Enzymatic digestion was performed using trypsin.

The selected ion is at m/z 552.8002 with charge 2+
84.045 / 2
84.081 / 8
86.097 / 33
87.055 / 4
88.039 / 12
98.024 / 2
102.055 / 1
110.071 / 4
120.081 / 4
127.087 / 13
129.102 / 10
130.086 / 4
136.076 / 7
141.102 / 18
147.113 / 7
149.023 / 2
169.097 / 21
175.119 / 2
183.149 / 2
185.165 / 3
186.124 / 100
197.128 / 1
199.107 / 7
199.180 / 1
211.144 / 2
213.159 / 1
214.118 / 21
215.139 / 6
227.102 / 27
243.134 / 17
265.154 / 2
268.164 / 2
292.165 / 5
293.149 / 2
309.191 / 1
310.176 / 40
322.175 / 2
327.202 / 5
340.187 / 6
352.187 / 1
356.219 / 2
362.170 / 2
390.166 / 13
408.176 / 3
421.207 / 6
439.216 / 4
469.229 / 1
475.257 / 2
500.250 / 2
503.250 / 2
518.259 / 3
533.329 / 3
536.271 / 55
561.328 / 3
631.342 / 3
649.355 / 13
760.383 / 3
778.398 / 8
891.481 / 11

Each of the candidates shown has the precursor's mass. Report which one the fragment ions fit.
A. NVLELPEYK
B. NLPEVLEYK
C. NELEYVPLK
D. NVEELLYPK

A; NVLELPEYK. The counts of b and y ions that match are 9 for A, 3 for B, 1 for C and 3 for D.

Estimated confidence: 0.99
Interpreted peaks: 147.113 [y(1)+ +K], 310.176 [y(2)+ +Y], 439.216 [y(3)+ +E], 536.271 [y(4)+ +P], 649.355 [y(5)+ +L], 778.398 [y(6)+ +E], 891.481 [y(7)+ +L], 214.118 [b(2)+ +NV], 327.202 [b(3)+ +L], 129.102 [y(1)-H2O+], 130.086 [y(1)-NH3+], 292.165 [y(2)-H2O+], 293.149 [y(2)-NH3+], 421.207 [y(3)-H2O+], 518.259 [y(4)-H2O+], 631.342 [y(5)-H2O+], 760.383 [y(6)-H2O+], 309.191 [b(3)-H2O+], 87.055 [a(1)+], 186.124 [a(2)+], 183.149 [int. LP-CO], 185.165 [int. VL-CO], 199.107 [int. PE-CO], 211.144 [int. LP], 213.159 [int. VL], 215.139 [int. LE-CO], 227.102 [int. PE], 243.134 [int. LE], 322.175 [int. ELP-H2O], 340.187 [int. ELP], 356.219 [int. LEL], 390.166 [int. PEY], 469.229 [int. ELPE], 503.250 [int. LPEY], 84.045 [imm E-H2O], 84.081 [imm K-NH3], 86.097 [imm L/I], 102.055 [imm E], 136.076 [imm Y]